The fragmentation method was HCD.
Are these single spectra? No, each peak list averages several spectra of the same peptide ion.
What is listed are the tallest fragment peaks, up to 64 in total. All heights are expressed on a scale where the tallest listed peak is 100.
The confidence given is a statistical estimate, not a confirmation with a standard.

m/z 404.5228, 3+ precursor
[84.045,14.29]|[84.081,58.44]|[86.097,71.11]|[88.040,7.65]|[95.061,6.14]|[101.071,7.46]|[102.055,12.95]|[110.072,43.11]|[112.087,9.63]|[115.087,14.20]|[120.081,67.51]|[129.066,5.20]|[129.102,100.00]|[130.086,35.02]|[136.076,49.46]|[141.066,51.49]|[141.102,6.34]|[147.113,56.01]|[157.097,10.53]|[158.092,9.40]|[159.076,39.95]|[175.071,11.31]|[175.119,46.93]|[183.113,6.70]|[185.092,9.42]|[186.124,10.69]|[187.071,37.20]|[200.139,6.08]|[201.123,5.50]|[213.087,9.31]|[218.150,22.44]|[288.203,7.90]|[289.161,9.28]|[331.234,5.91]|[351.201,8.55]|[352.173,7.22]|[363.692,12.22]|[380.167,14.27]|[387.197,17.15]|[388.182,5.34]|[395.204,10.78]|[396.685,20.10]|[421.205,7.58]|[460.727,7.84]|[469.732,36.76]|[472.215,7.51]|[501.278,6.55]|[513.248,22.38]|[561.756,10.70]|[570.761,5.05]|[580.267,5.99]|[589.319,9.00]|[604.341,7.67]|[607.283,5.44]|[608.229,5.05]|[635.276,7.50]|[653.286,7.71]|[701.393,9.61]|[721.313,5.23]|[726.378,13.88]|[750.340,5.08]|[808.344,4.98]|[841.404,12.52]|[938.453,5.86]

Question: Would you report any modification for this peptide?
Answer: No, there is none to report.

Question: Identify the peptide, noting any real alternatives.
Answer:
1. ADSPDHEELAK, probability 99%

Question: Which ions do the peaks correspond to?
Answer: y1 at 147.113, y2 at 218.150, y3 at 331.234, y5 at 589.319, y6 at 726.378, y6++ at 363.692, y7 at 841.404, y7++ at 421.205, y8 at 938.453, y8++ at 469.732, y9++ at 513.248, y10++ at 570.761, b2 at 187.071, y1-H2O at 129.102, y1-NH3 at 130.086, y2-H2O at 200.139, y2-NH3 at 201.123, y8-H2O++ at 460.727, y10-H2O++ at 561.756, a2 at 159.076, int(PDHEE) at 608.229, int(PDHEEL) at 721.313, E-H2O immonium at 84.045, K-NH3 immonium at 84.081, L/I immonium at 86.097, D immonium at 88.040, E immonium at 102.055, H immonium at 110.072

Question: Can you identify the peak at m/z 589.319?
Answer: m/z 589.319 is labelled y5, which refers to the last 5 residues (EELAK), charge 1+.

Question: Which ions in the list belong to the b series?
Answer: b2.

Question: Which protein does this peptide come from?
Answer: Type IV methyl-directed restriction enzyme EcoKMrr (mrr, P24202), residues 127 to 137.

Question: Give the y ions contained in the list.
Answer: y1, y2, y3, y5, y6, y7, y8, y9 and y10.